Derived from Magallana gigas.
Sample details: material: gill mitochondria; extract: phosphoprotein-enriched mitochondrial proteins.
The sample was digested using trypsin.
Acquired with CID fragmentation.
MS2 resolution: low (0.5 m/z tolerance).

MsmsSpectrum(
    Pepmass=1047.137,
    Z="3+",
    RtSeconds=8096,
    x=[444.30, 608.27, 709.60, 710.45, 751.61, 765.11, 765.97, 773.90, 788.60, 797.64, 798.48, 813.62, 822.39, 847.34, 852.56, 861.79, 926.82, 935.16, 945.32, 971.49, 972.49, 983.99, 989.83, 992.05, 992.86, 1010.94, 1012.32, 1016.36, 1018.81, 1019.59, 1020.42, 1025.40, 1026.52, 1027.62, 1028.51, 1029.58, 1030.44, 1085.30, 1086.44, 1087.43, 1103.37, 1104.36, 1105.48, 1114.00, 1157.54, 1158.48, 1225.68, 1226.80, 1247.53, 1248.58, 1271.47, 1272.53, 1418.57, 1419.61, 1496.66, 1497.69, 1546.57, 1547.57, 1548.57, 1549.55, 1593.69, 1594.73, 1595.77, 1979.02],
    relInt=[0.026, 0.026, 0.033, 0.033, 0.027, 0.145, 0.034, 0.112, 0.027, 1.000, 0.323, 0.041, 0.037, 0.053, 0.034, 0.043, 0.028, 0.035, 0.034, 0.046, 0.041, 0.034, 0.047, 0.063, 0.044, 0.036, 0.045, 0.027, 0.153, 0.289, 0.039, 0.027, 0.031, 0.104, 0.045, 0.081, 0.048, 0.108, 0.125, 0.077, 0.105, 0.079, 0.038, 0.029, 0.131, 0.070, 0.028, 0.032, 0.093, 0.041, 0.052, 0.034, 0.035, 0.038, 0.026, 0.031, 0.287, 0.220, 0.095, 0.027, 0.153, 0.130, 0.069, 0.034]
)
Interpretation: DDTC(cam)HTSQGTPAFQPPEIAN(deam)GLESFSGFK
Reliability: favoured, 70%
Marked peaks: 971.49: y9 | 1086.44: y10 | 1157.54: y11 | 1496.66: y14 | 1593.69: y15 | 797.64: y15²⁺ | 945.32: b8 | 1103.37: b10 | 1271.47: b12 | 1418.57: b13 | 1546.57: b14 | 773.90: b14²⁺ | 822.39: b15²⁺ | 992.05: b18²⁺ | 1027.62: b19²⁺ | 1225.68: b23-H2O²⁺ | 765.11: b14-H2O²⁺ or b14-NH3²⁺ | 1085.30: b10-H2O or b20²⁺ | 1247.53: y24-NH3²⁺ or y24-H2O²⁺ | 1087.43: y10+i | 1104.36: b10+i | 1158.48: y11+i | 1272.53: b12+i | 1419.61: b13+i | 1547.57: b14+i | 1594.73: y15+i